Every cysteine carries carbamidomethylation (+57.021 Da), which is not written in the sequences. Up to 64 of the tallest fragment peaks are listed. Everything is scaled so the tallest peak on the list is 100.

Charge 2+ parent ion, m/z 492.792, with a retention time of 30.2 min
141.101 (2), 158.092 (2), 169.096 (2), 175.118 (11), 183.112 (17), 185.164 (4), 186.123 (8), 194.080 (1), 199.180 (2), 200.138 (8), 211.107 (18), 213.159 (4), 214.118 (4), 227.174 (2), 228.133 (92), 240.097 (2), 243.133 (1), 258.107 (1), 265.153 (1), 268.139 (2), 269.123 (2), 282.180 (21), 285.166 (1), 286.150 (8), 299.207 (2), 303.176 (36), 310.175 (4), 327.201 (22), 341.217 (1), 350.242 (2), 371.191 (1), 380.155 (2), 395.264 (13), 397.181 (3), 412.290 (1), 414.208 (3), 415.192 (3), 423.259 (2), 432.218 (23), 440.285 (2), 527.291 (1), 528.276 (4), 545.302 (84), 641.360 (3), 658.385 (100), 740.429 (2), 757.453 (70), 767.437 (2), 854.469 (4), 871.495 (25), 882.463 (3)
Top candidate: LNVLLEQR (99%)
PTMs: none
Monoisotopic mass: 983.5764 Da
Backbone bonds with an ion: 7 of 7
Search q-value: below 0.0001
Protein: DUF4254 domain-containing protein (Fjoh_1045, A5FL35)
Protein's organism: Flavobacterium johnsoniae
Peak labels: y1-17 at 158.092, y1 at 175.118, internal VL-28 at 185.164, internal NV-28 at 186.123, internal LL-28 at 199.180, a2 at 200.138, b2-17 at 211.107, internal VL at 213.159, internal NV at 214.118, internal LL at 227.174, b2 at 228.133, internal EQ-18 at 240.097, internal LE at 243.133, internal EQ at 258.107, y2-18 at 285.166, y2-17 at 286.150, a3 at 299.207, y2 at 303.176, b3-17 at 310.175, b3 at 327.201, internal LEQ at 371.191, a4 at 412.290, y3-18 at 414.208, y3-17 at 415.192, b4-17 at 423.259, y3 at 432.218, b4 at 440.285, y4-18 at 527.291, y4-17 at 528.276, y4 at 545.302, y5-17 at 641.360, y5 at 658.385, y6-17 at 740.429, y6 at 757.453, y7-17 at 854.469, y7 at 871.495

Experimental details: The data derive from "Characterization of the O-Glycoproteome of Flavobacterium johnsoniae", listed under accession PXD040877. Organism: Flavobacterium johnsoniae UW101. Conditions of this sample: strain: UW101; material: soluble fraction; extract: SDS-PAGE gel bands, trypsin digest. Digestion enzyme: trypsin. The measurements were made on Orbitrap Fusion Lumos.